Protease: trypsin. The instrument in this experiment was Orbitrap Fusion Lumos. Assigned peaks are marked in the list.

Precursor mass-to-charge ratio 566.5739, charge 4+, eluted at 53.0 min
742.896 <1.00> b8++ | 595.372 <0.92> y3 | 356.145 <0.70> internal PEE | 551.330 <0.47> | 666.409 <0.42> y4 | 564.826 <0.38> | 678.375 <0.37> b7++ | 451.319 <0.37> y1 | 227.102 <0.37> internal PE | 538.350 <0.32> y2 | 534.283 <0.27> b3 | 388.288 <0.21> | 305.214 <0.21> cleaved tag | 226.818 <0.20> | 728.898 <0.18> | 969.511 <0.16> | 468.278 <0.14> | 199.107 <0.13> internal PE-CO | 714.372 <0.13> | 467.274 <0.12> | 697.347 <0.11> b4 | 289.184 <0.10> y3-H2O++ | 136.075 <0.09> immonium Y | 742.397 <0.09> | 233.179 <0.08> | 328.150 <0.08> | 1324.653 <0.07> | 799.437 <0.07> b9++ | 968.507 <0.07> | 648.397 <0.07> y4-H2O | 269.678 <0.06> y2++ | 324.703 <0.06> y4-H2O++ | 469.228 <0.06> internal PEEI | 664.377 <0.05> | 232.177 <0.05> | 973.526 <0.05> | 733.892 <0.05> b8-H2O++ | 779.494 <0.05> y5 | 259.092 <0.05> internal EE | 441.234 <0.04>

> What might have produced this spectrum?
[TMTpro]-GGDYK[TMTpro]PEEIAGSK[TMTpro] 99%

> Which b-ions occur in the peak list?
b3, b4, b7, b8 and b9.

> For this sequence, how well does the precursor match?
Taking 566.5742 as the calculated m/z, the error equals -0.6 ppm.